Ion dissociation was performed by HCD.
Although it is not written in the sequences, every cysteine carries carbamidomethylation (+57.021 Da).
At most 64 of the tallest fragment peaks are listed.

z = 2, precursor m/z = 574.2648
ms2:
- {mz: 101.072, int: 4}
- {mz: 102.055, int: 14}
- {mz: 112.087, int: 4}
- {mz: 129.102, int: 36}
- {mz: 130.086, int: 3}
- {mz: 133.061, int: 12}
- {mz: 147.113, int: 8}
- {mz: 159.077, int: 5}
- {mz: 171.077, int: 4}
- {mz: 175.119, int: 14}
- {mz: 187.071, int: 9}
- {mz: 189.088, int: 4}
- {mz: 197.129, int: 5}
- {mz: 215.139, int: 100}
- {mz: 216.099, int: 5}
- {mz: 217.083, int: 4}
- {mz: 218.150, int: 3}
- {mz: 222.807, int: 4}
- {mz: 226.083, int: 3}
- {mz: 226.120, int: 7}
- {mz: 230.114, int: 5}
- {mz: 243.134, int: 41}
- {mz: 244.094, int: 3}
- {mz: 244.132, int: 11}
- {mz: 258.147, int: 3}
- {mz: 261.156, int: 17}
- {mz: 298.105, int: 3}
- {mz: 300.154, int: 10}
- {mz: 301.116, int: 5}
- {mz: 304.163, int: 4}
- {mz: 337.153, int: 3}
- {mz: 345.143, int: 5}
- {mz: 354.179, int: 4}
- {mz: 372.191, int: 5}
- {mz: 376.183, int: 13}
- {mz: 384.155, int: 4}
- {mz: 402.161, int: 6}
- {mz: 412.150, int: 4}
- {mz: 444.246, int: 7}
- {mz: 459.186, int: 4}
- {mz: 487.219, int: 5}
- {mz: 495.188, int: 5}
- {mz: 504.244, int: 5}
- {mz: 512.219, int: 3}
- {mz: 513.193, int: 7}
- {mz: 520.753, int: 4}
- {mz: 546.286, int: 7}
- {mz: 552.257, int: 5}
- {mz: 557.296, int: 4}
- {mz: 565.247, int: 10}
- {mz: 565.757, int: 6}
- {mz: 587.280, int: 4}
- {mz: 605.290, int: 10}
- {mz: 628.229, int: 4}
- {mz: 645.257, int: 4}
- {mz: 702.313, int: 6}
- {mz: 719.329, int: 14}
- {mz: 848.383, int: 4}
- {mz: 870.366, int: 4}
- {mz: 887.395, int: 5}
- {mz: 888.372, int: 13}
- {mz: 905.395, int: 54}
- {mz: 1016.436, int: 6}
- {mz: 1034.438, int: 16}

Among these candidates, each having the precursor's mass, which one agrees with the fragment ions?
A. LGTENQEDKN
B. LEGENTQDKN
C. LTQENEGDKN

LEGENTQDKN, listed as B. Looking at matched b and y ions, we get 4 for A, 10 for B and 5 for C.

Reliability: confident
What each peak is: 101.072 = imm(Q), 102.055 = imm(E), 133.061 = y1, 159.077 = int(EG-CO), 187.071 = int(EG), 215.139 = a2, 216.099 = int(NT), 226.083 = int(EN-H2O), 230.114 = int(TQ), 243.134 = b2, 244.094 = int(EN), 244.132 = y2-NH3, 261.156 = y2, 300.154 = b3, 301.116 = int(GEN), 345.143 = int(ENT), 372.191 = int(QDK), 376.183 = y3, 402.161 = int(GENT), 459.186 = int(NTQD), 487.219 = y4-NH3, 504.244 = y4, 565.757 = precursor-NH3++, 587.280 = y5-H2O, 605.290 = y5, 719.329 = y6, 888.372 = y8-NH3, 905.395 = y8, 1016.436 = y9-H2O, 1034.438 = y9